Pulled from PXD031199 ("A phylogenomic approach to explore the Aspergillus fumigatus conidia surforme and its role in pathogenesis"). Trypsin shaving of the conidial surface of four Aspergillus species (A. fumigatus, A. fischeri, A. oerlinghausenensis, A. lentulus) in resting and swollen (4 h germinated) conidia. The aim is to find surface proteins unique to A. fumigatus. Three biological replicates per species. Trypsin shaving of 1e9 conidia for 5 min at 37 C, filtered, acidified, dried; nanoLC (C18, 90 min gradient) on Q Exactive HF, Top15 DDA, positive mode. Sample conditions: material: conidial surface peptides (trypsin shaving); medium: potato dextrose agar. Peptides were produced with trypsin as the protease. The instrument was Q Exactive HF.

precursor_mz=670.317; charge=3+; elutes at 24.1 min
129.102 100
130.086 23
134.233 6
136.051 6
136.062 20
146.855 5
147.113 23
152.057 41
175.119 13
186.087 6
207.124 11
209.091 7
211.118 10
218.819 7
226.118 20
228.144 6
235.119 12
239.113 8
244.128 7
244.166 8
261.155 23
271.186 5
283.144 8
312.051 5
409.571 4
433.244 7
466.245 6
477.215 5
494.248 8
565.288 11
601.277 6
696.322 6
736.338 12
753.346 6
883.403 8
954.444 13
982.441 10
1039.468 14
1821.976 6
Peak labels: 147.113 -> y1 +K, 261.155 -> y2 +N, 433.244 -> y4 +TA, 736.338 -> y7 +TSD, 228.144 -> b2 +AR, 494.248 -> b4 +HE, 565.288 -> b5 +A, 283.144 -> b5^2, 696.322 -> b6 +M, 753.346 -> b7 +G, 982.441 -> b10 +GTA, 1039.468 -> b11 +G, 129.102 -> y1-H2O, 130.086 -> y1-NH3, 244.128 -> y2-NH3, 211.118 -> b2-NH3, 477.215 -> b4-NH3, 239.113 -> b4-NH3^2, 226.118 -> int. AGP
Top hit: ARHEAMGGTAGPHTSDTANK, probability 0.90
Modified residues: none
Molecular formula: C80H129N29O30S
Intensity explained: 61%
Cleavages seen: 11 of 19
Observed mass: 2007.929 Da